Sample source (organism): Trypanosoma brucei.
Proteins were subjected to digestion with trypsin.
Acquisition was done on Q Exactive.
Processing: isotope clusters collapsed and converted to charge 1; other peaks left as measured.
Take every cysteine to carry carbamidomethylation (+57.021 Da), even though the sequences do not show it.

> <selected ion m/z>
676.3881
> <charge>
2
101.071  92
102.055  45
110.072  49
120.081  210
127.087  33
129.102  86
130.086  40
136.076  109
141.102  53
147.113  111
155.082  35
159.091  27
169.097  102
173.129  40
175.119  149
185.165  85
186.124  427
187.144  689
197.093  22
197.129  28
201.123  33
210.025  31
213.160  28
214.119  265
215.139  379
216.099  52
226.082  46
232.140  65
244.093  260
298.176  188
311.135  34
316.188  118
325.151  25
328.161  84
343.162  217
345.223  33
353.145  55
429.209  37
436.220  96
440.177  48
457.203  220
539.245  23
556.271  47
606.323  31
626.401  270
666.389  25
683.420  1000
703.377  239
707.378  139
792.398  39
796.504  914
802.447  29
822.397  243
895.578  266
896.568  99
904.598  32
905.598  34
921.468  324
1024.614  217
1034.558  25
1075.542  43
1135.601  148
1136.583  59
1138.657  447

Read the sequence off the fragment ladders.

Precursor (2+) at m/z 676.3881: neutral mass 1350.762 Da.

y series, reading in from the C-terminus, initial value water plus a proton (19.018):
y1 175.119: +156.101 = R
y2 232.140: +57.021 = G
y3 345.223: +113.083 = L/I
y? 626.401: +281.178 = a gap of unknown composition
y? 683.420: +57.019 = G
y? 796.504: +113.084 = L/I
y? 895.578: +99.074 = V
y? 1024.614: +129.036 = E
y? 1138.657: +114.043 = N
Spacing between the final y ion and MH+: 213.11 = tentatively G + R, or N + V, order unknown

b ladder as read from the N-terminus, with a proton (1.007) as the base:
b2 214.119: +213.112 = tentatively G + R, or N + V, order unknown
b3 328.161: +114.042 = N
b4 457.203: +129.042 = E
b5 556.271: +99.068 = V

These singly charged ions give only part of the sequence: <gap 213.112>NEVLG<gap 281.178>LGR. L = Leu or Ile.

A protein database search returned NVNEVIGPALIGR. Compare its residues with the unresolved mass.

The gap of 213.112 is NV, calculated 213.111.
The gap of 281.178 is PAL, calculated 281.174.
The peptide's calculated mass is 1350.762 Da.

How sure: almost certain
Peaks accounted for:
683.42,y7
796.50,y8
1138.66,y11
186.12,a2
626.40,y6
895.58,y9
214.12,b2
244.09,int NE
457.20,b4
343.16,int VNE
1024.61,y10
175.12,y1
169.10,int PA
185.17,int VI-CO
328.16,b3
232.14,y2
141.10,int PA-CO
216.10,int NE-CO
440.18,b4-NH3
556.27,b5
226.08,int NE-H2O
102.06,E immonium
429.21,a4
155.08,int GP
311.14,b3-NH3
127.09,int GP-CO
345.22,y3
213.16,int VI
325.15,int VNE-H2O
666.39,y7-NH3
539.25,b5-NH3
197.09,b2-NH3